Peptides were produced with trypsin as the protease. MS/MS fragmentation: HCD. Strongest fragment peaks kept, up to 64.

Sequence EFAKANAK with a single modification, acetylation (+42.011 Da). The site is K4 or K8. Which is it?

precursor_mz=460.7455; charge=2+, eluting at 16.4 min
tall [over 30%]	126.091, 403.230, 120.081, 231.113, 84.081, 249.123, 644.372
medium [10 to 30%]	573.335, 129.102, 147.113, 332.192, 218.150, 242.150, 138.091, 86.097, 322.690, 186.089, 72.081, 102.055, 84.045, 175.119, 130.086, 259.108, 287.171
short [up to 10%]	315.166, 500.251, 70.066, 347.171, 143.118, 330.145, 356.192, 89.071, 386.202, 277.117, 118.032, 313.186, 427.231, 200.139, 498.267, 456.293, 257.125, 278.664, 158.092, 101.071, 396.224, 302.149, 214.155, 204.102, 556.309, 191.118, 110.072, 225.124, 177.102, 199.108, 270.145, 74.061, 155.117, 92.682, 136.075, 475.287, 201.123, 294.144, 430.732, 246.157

Modified at K4: EFAK[+42.0106]ANAK. There is a fit between y1 at 147.113, y3 at 332.192 and y4 at 403.230 and K4, and none between y1 at 147.113, y3 at 332.192 and y4 at 403.230 and K8.

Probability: 90%
Labelled peaks: y1 +K = 147.113 | y2 +A = 218.150 | y3 +N = 332.192 | y4 +A = 403.230 | y5 +K[+42.0106] = 573.335 | y5²⁺ = 287.171 | y6 +A = 644.372 | y6²⁺ = 322.690 | y7²⁺ +F = 396.224 | b2 +EF = 277.117 | y1-H2O = 129.102 | y1-NH3 = 130.086 | y2-H2O = 200.139 | y2-NH3 = 201.123 | y3-NH3 = 315.166 | y4-NH3 = 386.202 | y5-NH3 = 556.309 | b2-H2O = 259.108 | b3-H2O = 330.145 | b4-H2O = 500.251 | a1 = 102.055 | a2 = 249.123 | int AN-CO = 158.092 | int AN = 186.089 | int AK[+42.0106]-CO = 214.155 | int AK[+42.0106] = 242.150 | int ANA = 257.125 | int AK[+42.0106]A = 313.186 | int K[+42.0106]AN = 356.192 | int AK[+42.0106]AN = 427.231 | immonium E-H2O = 84.045 | immonium K-NH3 = 84.081 | immonium F = 120.081 | immonium K(ac)-NH3 = 126.091 | immonium K(ac) = 143.118